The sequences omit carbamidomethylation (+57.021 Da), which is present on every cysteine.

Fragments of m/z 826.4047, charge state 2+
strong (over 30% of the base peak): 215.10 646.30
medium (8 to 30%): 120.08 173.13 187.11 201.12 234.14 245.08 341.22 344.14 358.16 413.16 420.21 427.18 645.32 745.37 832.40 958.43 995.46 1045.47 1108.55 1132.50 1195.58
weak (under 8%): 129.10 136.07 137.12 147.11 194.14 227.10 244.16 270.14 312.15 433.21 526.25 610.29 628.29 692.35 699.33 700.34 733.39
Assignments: 147.11 y1 +K; 234.14 y2 +S; 420.21 y4 +GQ[Deamidated]; 646.30 y6 +PE; 745.37 y7 +V; 832.40 y8 +S; 995.46 y9 +Y; 1108.55 y10 +L; 1195.58 y11 +S; 215.10 b2 +VD; 344.14 b3 +E; 129.10 y1-H2O; 628.29 y6-H2O; 526.25 b5-H2O; 187.11 a2; 173.13 int(LS-CO); 201.12 int(LS); 227.10 int(PE); 245.08 int(DE); 358.16 int(DEL); 413.16 int(PEGQ[Deamidated]); 136.07 immonium Y
Best match: VDELSLYSVPEGQ[Deamidated]SK (99%)
Modifications: deamidation on Q13 | Calculated monoisotopic mass: 1650.7988 Da | Explained intensity: 71% | Cleavages seen: 11 of 14 | Precursor neutral mass: 1650.795 Da

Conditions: The sample was taken from Homo sapiens. The sample: strain: HEK293; material: NOX4 co-immunoprecipitate from cell lysate; treatment: bait: anti-NOX4 antibody; mixed: NOX4 overexpressing versus control HEK293 cells; fraction: gel slice 02. The peptides come from proteins digested with trypsin. The spectra were recorded with HCD fragmentation.